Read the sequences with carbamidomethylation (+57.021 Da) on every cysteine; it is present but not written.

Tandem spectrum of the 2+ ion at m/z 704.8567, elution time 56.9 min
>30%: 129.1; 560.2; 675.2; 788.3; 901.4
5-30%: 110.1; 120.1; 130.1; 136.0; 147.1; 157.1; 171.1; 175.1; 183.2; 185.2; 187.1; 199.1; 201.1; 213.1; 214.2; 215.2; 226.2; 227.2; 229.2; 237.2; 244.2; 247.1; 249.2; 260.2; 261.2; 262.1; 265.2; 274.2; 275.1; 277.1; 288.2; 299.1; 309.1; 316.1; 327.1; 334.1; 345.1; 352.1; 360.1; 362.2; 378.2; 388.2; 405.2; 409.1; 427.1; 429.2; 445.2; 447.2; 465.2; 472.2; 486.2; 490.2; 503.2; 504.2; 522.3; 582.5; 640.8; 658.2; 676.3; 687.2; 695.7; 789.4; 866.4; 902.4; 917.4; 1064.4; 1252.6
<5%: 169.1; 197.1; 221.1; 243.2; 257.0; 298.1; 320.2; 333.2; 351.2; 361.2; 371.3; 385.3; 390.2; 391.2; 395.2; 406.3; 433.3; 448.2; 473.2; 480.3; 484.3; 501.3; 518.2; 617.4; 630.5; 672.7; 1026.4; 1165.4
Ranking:
1. GVSTYLLDGDNVR (0.99)
Modifications: none | Chemical formula: C60H97N17O22 | Theoretical neutral mass: 1407.6994 Da | Explained intensity: 51% | Cleavages seen: 11 of 12 | Observed mass: 1407.699 Da
Ion assignments: a2+ = 129.1, immonium Y = 136.0, b2+ = 157.1, y1+ = 175.1, b3-H2O+ = 226.2, b3+ = 244.2, y2+ = 274.2, b4-H2O+ = 327.1, b4+ = 345.1, y3+ = 388.2, a5+ = 480.3, y4-NH3+ = 486.2, b5-H2O+ = 490.2, y4+ = 503.2, y5+ = 560.2, y6-NH3+ = 658.2, y6+ = 675.2, y7+ = 788.3, y7+ isotope = 789.4, y8+ = 901.4, y8+ isotope = 902.4, y9+ = 1064.4, y11+ = 1252.6

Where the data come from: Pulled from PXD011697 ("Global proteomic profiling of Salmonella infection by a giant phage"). The sample was sourced from Salmonella phage SPN3US. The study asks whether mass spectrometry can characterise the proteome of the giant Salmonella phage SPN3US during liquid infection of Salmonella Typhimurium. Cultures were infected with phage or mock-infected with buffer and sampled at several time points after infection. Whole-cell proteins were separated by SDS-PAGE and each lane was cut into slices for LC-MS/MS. The sample: material: cells; medium: M9CA medium with glucose. Digestion of the proteins employed trypsin. Mass spectrometer used: Orbitrap Fusion Lumos. Fragments were measured at unit resolution, so match them within 0.5 m/z.